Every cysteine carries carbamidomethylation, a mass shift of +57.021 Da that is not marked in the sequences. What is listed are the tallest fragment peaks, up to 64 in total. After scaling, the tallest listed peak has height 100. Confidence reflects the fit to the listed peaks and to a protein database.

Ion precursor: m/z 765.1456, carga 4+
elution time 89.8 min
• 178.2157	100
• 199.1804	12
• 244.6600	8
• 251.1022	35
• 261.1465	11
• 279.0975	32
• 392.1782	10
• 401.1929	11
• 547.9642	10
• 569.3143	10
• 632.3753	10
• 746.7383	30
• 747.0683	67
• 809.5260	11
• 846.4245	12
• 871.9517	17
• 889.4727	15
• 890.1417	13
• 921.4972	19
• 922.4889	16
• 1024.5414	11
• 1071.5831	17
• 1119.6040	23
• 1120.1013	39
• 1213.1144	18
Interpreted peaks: 1024.54 = y8, 569.31 = y9^2 +L, 871.95 = y14^2, 921.50 = y15^2 +V, 1119.60 = y18^2 +PGK(gg), 746.74 = y18^3, 889.47 = y22^3, 279.10 = b2 +DY, 392.18 = b3 +I, 251.10 = a2, 747.07 = y18^3 13C, 1120.10 = y18^2 13C
Possible identities:
1. DYILEGEPGK(gg)VSNLQYLHSYLTYIK, good, 90%
Molecular formula: C141H213N33O43
Precursor error: +1.2 ppm
Cleavages seen: 7 of 24
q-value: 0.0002
Protein match: Signal recognition particle subunit SRP68 (SRP68, Q9UHB9)
Location: 363-387
Measured neutral mass: 3056.553 Da

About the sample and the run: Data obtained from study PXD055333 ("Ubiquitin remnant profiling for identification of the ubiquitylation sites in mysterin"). Species of origin: Homo sapiens. Conditions of this sample: strain: HEK293T; material: cells; genotype: mysterin ATPase mutant (K2426A/K2775A) overexpression; extract: K-ε-GG ubiquitin remnant peptide enrichment. Protease: trypsin. The spectra come from Orbitrap Fusion Lumos, and fragmentation was by HCD.